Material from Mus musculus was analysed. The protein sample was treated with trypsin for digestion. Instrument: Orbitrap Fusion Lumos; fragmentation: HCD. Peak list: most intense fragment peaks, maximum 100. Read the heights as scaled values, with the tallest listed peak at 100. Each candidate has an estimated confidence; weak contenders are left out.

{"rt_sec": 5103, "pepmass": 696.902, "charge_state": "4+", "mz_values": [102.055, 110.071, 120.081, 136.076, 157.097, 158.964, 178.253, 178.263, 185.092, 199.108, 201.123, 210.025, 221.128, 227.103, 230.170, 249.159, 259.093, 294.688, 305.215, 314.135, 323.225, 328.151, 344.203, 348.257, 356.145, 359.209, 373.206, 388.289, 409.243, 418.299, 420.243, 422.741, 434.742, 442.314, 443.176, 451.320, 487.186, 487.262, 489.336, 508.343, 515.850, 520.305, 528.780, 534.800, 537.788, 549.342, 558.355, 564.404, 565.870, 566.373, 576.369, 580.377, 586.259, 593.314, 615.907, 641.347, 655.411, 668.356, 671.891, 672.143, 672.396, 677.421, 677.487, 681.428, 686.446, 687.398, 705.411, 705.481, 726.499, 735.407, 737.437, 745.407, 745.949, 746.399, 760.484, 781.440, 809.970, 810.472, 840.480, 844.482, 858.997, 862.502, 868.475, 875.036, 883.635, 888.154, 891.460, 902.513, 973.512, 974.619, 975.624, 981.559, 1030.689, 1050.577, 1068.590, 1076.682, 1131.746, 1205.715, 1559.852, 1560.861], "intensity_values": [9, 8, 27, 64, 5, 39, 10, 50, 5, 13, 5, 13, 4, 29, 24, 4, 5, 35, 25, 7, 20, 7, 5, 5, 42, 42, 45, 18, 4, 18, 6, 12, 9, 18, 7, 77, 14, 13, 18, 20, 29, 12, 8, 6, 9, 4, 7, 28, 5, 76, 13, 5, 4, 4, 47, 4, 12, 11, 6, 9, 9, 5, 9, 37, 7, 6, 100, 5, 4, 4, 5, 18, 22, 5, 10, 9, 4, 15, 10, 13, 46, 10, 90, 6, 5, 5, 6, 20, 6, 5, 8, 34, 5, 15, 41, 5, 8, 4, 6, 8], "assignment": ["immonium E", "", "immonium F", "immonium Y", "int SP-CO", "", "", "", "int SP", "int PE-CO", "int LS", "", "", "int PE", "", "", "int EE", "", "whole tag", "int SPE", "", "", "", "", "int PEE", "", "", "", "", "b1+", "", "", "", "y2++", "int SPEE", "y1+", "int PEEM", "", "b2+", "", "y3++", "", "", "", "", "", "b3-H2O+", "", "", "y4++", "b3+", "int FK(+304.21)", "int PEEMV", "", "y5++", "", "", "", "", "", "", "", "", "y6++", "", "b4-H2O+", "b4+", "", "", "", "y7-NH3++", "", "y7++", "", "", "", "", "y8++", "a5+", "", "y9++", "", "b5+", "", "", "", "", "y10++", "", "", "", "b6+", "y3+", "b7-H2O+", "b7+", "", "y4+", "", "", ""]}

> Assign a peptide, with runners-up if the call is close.
(+304.21)-LASEYLSPEEMVTFK(+304.21)K(+304.21)
Chance of being right: 90%
Competing matches: none found

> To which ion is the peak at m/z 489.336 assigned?
For m/z 489.336, the assignment is b2+: the first 2 residues (LA), charge 1+.

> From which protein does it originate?
U4/U6.U5 tri-snRNP-associated protein 1 (Sart1, Q9Z315), residues 386 to 401.